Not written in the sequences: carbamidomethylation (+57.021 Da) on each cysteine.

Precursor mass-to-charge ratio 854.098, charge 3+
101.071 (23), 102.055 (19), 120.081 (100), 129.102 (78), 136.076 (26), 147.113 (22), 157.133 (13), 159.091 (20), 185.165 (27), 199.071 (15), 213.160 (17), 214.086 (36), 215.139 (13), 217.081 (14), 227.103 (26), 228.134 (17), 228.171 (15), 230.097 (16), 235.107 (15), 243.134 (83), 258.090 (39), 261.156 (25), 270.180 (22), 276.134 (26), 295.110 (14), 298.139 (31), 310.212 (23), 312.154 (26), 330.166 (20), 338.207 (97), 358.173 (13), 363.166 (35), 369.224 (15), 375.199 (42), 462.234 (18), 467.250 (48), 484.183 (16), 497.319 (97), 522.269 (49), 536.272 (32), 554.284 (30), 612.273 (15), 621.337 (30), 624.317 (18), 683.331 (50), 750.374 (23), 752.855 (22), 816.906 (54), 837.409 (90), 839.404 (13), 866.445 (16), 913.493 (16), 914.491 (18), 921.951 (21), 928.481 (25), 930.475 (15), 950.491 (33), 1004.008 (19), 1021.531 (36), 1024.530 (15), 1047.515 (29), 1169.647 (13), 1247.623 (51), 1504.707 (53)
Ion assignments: y1 = 147.113, y2 = 261.156, y3 = 375.199, y4 = 522.269, y5 = 621.337, y6 = 750.374, y7 = 837.409, y8 = 950.491, y9 = 1021.531, y11 = 1247.623, y11++ = 624.317, y13 = 1504.707, y13++ = 752.855, y14++ = 816.906, y15++ = 866.445, y16++ = 930.475, y17++ = 1004.008, y18++ = 1047.515, b3 = 338.207, b4 = 467.250, b5 = 554.284, b8 = 928.481, y1-H2O = 129.102, y3-NH3 = 358.173, y16-NH3++ = 921.951, b5-H2O = 536.272, b6-H2O = 683.331, a3 = 310.212, internal-ES-H2O = 199.071, internal-LE-CO = 215.139, internal-ES = 217.081, internal-PE = 227.103, internal-QV = 228.134, internal-VK = 228.171, internal-PC-CO = 230.097, internal-SF = 235.107, internal-LE = 243.134, internal-PC = 258.090, internal-FQ = 276.134, internal-PEA = 298.139, internal-LES-H2O = 312.154, internal-LES = 330.166, internal-SFQ = 363.166, internal-SFQV = 462.234, internal-PCPE = 484.183, imm. Q = 101.071, imm. E = 102.055, imm. F = 120.081
Putative peptide: (-17.03)-QLLESFQVKPCPEAISEVFNNK 0.99
Modifications: cyclisation to pyroglutamate on the N-terminus; Matched intensity: 81%; Bond coverage: 17 of 21; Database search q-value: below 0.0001; From protein: CD9 antigen (Cd9, P40240); Observed mass: 2559.272 Da; Order taken from the database: Q1-L3, P10-C11, P12-E13

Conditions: Source organism: Mus musculus. Recorded for this sample: genotype: wild type; material: skeletal muscle; extract: integral membrane fraction (carbonate-extracted); time: adult. The digest was prepared with trypsin.